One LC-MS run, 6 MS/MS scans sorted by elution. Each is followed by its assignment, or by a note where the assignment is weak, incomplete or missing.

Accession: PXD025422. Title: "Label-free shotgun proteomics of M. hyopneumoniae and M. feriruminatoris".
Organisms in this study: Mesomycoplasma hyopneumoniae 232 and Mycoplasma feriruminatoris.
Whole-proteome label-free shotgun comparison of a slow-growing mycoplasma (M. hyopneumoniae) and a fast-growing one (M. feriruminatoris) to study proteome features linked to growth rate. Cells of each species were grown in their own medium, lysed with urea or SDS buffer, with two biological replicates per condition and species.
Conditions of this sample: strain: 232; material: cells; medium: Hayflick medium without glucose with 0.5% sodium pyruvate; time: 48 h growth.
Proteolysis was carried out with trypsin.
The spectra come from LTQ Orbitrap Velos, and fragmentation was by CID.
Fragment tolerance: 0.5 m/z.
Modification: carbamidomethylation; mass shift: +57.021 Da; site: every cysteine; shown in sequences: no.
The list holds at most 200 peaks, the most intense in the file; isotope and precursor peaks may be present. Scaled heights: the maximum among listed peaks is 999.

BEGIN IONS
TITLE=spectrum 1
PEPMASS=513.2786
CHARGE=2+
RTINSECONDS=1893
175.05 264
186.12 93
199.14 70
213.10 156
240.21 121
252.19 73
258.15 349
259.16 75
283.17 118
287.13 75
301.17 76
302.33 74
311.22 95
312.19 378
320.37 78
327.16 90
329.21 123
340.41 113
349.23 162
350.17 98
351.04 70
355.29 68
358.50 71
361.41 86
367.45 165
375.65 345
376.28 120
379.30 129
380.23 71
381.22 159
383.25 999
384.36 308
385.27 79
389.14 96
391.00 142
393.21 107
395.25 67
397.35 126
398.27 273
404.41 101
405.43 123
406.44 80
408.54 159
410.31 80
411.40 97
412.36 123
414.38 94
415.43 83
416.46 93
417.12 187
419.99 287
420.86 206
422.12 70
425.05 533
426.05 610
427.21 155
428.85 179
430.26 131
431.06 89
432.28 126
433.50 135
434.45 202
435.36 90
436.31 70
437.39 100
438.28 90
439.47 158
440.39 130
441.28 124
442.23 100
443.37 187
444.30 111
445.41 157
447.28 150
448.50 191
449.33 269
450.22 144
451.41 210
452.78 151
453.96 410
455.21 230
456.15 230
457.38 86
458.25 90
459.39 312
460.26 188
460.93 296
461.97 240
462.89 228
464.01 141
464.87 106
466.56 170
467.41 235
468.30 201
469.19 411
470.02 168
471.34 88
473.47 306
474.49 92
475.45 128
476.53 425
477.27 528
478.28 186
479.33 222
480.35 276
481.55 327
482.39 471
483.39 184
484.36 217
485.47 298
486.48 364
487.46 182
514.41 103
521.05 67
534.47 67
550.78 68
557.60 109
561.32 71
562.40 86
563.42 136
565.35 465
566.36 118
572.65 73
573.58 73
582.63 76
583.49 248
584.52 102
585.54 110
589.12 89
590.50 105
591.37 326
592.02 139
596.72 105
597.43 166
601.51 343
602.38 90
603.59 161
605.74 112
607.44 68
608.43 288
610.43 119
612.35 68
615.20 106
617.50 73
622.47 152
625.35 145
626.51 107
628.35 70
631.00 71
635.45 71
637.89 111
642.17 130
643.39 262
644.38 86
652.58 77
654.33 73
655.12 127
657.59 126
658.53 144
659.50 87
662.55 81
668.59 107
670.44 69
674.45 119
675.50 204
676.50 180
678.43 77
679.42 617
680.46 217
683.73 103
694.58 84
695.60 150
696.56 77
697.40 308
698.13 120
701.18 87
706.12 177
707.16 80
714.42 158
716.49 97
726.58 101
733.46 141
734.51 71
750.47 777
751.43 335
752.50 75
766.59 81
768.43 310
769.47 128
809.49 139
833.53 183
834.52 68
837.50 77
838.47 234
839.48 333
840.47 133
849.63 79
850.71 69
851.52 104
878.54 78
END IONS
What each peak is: no ion series assigned
Proposed peptides: none found

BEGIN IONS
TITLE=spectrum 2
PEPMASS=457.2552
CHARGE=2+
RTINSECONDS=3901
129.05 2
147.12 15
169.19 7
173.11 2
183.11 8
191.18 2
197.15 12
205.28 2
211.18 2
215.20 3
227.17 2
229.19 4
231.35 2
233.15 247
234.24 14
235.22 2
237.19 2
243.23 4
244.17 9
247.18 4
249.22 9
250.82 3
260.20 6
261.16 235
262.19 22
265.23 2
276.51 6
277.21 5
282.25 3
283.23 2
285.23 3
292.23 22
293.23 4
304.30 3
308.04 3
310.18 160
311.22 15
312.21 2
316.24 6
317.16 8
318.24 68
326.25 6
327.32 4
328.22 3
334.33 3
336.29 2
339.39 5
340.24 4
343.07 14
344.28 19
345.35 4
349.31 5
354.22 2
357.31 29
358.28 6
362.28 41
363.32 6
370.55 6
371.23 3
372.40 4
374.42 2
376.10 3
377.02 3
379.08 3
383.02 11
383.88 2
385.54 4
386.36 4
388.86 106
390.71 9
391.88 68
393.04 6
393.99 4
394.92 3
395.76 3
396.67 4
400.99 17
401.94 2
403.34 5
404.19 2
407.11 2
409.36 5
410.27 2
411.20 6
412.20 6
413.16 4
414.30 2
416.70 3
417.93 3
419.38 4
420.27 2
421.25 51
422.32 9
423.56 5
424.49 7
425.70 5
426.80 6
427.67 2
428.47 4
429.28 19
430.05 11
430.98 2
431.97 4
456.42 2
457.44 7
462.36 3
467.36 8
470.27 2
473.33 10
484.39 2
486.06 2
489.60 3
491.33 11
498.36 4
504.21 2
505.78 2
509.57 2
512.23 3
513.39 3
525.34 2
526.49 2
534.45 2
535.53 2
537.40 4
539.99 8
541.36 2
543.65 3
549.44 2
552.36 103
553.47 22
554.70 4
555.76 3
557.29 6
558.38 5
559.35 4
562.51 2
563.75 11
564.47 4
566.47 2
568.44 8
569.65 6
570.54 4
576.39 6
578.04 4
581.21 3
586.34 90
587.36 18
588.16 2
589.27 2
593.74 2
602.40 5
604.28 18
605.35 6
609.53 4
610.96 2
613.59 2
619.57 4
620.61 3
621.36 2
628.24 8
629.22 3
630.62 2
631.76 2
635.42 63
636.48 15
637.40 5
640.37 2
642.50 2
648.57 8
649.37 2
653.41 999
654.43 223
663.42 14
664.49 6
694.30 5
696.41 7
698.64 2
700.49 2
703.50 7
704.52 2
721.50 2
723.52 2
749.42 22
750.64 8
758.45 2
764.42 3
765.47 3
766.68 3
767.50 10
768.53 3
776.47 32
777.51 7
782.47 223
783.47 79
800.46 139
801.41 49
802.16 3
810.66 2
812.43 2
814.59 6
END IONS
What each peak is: 310.18: y2 +YK | 552.36: y4 +IE | 653.41: y5 +T | 800.46: y6 +F | 261.16: b2 +IF | 362.28: b3 +T | 292.23: y2-H2O | 421.25: y3-H2O | 635.42: y5-H2O | 318.24: y5-H2O²⁺ | 782.47: y6-H2O | 391.88: y6-H2O²⁺ | 586.34: b5-H2O | 749.42: b6-H2O | 233.15: a2 | 363.32: b3 13C | 422.32: y3-H2O 13C | 553.47: y4 13C | 587.36: b5-H2O 13C | 636.48: y5-H2O 13C | 654.43: y5 13C | 801.41: y6 13C
Proposed peptides:
- IFTIEYK (more likely than not, 80%)

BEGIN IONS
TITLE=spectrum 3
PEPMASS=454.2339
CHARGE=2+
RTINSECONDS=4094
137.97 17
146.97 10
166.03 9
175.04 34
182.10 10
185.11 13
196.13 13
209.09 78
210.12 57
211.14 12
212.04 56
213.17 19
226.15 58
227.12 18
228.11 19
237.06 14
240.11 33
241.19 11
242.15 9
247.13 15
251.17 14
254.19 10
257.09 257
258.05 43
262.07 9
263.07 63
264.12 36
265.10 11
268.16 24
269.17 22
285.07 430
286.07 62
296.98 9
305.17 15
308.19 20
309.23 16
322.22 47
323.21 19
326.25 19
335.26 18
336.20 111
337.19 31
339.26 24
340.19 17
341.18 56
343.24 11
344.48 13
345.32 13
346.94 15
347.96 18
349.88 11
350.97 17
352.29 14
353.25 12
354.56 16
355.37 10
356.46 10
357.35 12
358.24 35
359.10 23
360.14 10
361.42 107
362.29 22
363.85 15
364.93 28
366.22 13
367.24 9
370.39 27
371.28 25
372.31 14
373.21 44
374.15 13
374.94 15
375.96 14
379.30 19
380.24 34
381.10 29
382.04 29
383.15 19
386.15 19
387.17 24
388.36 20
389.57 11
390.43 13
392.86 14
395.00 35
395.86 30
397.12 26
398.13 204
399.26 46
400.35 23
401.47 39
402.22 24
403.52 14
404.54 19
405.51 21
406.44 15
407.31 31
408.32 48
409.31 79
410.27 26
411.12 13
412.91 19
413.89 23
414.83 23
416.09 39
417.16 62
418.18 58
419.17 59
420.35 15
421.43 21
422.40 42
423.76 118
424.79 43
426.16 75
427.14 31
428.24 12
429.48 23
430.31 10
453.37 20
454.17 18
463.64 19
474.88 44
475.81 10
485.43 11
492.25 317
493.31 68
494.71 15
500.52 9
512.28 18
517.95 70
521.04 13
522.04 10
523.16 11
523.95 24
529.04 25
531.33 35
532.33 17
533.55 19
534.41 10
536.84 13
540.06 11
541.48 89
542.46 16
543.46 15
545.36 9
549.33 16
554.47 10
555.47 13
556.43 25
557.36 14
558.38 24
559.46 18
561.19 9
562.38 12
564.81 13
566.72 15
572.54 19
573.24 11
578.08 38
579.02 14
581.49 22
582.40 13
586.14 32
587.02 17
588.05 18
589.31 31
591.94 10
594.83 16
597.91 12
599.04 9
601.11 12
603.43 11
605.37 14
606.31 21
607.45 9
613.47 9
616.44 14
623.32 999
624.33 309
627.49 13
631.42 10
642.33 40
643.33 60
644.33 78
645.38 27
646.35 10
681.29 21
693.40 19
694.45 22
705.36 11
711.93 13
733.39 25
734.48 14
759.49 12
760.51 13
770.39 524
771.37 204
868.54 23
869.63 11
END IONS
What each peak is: 175.04: y1 +R | 322.22: y2 +F | 492.25: y4 +GL | 623.32: y5 +M | 770.39: y6 +F | 285.07: b2 +HF | 416.09: b3 +M | 733.39: b6 +GLF | 398.13: b3-H2O | 257.09: a2 | 399.26: b3-H2O 13C | 493.31: y4 13C | 624.33: y5 13C | 734.48: b6 13C | 771.37: y6 13C
Proposed peptides:
- HFMGLFR (about even, 60%)

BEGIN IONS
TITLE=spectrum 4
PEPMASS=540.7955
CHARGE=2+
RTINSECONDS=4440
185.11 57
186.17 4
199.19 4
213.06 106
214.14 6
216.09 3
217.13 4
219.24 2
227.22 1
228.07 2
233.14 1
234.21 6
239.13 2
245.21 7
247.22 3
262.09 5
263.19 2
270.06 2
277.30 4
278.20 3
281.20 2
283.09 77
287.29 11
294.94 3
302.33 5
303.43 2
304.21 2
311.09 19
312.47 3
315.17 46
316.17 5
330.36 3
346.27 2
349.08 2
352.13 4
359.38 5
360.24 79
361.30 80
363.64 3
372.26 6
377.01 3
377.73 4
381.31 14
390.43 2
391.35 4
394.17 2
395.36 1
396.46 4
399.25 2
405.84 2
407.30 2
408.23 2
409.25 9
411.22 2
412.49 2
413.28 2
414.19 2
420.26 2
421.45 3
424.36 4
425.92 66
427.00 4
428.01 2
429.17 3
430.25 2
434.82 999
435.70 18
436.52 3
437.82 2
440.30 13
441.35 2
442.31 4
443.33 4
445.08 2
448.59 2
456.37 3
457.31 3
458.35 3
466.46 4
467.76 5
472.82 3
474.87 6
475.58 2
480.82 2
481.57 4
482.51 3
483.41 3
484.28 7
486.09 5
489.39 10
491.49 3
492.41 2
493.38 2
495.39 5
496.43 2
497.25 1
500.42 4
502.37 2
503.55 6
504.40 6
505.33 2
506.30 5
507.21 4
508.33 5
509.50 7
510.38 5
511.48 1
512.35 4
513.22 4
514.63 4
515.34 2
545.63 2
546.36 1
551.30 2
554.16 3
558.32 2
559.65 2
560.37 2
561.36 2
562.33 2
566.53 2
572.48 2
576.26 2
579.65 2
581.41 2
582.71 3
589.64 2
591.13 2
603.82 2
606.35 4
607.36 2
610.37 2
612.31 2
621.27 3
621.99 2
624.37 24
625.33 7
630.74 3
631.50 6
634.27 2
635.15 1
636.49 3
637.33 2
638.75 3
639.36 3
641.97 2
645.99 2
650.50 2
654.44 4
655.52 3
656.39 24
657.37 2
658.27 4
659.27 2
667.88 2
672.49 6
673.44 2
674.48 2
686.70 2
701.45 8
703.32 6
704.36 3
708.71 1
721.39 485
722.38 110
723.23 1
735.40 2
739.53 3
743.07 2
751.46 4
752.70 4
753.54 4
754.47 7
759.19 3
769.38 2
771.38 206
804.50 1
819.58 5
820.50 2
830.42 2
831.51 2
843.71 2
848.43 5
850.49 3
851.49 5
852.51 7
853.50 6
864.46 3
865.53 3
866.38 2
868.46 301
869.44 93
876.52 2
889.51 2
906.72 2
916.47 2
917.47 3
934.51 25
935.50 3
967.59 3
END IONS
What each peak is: 624.37: y5 | 721.39: y6 +P | 361.30: y6²⁺ | 868.46: y7 +F | 434.82: y7²⁺ | 213.06: b2 +LV | 360.24: b3 +F | 425.92: y7-H2O²⁺ | 185.11: a2 | 625.33: y5 13C | 722.38: y6 13C | 869.44: y7 13C
Proposed peptides:
- LVFPTNFSR (highly likely, 85%)

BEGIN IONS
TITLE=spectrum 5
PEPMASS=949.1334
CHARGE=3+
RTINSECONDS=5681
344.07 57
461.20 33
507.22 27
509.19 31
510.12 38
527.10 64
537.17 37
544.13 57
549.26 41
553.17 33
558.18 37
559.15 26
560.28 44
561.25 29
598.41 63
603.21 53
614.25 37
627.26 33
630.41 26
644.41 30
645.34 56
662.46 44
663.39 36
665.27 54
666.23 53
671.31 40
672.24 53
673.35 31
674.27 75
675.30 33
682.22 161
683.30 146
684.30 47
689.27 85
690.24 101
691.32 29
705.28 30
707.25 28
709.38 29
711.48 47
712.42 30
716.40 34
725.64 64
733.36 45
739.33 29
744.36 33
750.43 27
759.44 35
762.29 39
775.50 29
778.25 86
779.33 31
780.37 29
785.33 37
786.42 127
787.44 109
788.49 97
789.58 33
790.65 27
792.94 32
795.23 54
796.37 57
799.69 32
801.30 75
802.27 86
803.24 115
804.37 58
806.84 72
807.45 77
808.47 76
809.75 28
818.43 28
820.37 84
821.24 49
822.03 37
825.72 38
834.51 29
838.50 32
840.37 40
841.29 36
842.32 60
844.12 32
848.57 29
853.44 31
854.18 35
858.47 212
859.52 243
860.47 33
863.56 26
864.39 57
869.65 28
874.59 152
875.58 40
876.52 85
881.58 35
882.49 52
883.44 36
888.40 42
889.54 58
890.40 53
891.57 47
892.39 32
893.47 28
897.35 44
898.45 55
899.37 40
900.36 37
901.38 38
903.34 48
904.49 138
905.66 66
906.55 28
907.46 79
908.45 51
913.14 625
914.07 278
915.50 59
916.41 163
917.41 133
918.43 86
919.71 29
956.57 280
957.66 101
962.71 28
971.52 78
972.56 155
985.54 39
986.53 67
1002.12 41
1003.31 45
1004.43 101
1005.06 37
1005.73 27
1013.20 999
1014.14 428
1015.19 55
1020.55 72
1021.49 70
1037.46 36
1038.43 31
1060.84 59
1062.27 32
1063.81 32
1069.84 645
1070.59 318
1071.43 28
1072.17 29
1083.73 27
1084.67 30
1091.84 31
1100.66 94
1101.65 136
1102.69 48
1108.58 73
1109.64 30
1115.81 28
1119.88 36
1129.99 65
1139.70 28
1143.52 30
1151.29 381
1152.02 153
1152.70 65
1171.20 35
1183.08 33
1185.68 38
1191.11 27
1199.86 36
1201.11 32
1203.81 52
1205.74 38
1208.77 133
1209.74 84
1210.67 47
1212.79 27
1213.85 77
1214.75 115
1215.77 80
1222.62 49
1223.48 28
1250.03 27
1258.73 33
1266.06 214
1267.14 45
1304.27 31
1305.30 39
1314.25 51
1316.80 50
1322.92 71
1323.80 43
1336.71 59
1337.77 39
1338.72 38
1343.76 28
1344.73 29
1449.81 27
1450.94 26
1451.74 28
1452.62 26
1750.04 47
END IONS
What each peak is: no ion series assigned
Proposed peptides: none found

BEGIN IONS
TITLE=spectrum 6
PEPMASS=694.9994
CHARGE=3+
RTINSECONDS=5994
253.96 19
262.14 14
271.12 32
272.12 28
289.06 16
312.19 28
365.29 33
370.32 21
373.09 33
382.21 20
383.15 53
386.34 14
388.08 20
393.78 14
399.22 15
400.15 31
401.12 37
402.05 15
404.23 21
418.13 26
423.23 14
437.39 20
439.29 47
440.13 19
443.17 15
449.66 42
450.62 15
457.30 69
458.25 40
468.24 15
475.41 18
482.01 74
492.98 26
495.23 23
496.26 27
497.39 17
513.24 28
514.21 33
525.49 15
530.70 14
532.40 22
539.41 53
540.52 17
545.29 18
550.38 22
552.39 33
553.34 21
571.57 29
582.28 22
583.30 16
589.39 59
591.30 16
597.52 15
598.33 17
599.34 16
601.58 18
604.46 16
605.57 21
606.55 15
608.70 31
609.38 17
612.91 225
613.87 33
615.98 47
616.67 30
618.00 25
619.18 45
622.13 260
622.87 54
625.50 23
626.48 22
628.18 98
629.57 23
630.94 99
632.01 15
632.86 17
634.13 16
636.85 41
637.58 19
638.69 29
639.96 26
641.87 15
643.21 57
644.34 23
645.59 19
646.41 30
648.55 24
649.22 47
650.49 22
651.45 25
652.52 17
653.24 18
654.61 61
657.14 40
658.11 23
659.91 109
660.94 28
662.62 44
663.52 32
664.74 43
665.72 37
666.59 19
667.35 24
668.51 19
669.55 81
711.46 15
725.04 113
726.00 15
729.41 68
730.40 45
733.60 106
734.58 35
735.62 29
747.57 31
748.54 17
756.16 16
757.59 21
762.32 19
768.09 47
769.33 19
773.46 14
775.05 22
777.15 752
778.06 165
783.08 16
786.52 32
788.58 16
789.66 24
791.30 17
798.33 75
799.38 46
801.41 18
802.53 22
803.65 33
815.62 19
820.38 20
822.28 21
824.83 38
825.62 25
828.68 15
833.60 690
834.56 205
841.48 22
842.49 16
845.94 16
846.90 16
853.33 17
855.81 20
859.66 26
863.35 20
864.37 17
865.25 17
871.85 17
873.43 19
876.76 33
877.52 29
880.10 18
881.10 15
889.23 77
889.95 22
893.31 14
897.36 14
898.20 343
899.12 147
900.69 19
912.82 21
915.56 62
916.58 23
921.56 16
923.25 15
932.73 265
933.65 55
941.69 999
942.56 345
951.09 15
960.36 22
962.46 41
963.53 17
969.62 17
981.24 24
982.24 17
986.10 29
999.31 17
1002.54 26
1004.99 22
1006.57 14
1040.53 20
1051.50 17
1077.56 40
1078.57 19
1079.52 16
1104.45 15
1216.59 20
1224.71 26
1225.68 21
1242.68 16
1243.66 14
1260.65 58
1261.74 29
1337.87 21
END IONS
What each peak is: 439.29: y3 +YEK | 802.53: y6 +IHL | 962.46: y7 +C | 1077.56: y8 +D | 1224.71: y9 +F | 612.91: y9²⁺ | 669.55: y10²⁺ +L | 733.60: y11²⁺ +Q | 777.15: y12²⁺ +S | 833.60: y13²⁺ +L | 898.20: y14²⁺ +E | 941.69: y15²⁺ +S | 628.18: y15³⁺ | 418.13: b4 | 932.73: y15-H2O²⁺ | 622.13: y15-H2O³⁺ | 440.13: y3 13C | 963.53: y7 13C | 1078.57: y8 13C | 1225.68: y9 13C
Proposed peptides:
- SNSELSQLFDCIHLYEK (almost certain, 99%)